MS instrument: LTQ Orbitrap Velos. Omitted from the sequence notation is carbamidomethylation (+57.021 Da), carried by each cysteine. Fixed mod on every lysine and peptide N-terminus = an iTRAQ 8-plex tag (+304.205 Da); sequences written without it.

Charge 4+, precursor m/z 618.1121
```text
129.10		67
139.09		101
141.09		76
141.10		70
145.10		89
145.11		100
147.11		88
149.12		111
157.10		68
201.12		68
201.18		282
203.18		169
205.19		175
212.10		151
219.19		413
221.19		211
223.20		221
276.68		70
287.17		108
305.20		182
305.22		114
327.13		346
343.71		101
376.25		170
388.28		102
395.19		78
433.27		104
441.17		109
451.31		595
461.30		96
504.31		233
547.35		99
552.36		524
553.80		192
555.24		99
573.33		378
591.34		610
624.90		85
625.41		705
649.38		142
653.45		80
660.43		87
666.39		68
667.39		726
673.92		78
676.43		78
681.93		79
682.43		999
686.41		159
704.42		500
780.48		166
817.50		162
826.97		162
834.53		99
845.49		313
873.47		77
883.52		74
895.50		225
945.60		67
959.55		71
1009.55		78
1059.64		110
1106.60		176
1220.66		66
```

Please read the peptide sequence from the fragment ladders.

Precursor m/z = 618.1121, charge = 4+, neutral mass = 2468.419 Da.

Take water plus a proton (19.018) as the start and read the y series from the C-terminus:
y1 451.31: +432.29 = K(+304.21)
y2 552.36: +101.05 = T
y3 667.39: +115.03 = D
y4 780.48: +113.09 = L/I
y5 895.50: +115.02 = D
y6 1009.55: +114.05 = N
y7 1106.60: +97.05 = P
Final y -> MH+: 1362.83 = residues left unassigned

b ladder, starting at 1.007 for a proton, read from the N-terminus:
b1 376.25: +375.24 = A with the terminal +304.21
b2 433.27: +57.02 = G
b3 504.31: +71.04 = A
b4 591.34: +87.03 = S
b5 704.42: +113.08 = L/I
b6 817.50: +113.08 = L/I

Given the precursor mass, the b ion at 817.50 and the y ion at 1106.60 break bonds that are 546.33 apart: a mass that would fit K(+304.21) + N

What the steps support is AGASLL<546.33>PNDLDTK; they leave the rest open. L stands for leucine or isoleucine, which have the same mass.

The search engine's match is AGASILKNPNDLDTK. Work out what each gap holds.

546.33 Da is K(itraq8)N, whose residues add up to 546.343.
Its calculated mass is 2468.437 Da, and the precursor gives 2468.419.

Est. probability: 99%
Interpreted peaks:
451.31: y1
552.36: y2
276.68: y2^2
667.39: y3
780.48: y4
895.50: y5
1009.55: y6
1106.60: y7
553.80: y7^2
826.97: y9^2
883.52: y10^2
376.25: b1
433.27: b2
504.31: b3
591.34: b4
704.42: b5
817.50: b6
625.41: b7^2
682.43: b8^2
845.49: b11^2
959.55: b13^2
649.38: y3-H2O
573.33: b4-H2O
686.41: b5-H2O
673.92: b8-NH3^2
676.43: a5
201.12: internal-SI
212.10: internal-NP
327.13: internal-PND
441.17: internal-NPND
547.35: internal-KN
555.24: internal-PNDLD
660.43: internal-LKN
305.22: cleaved tag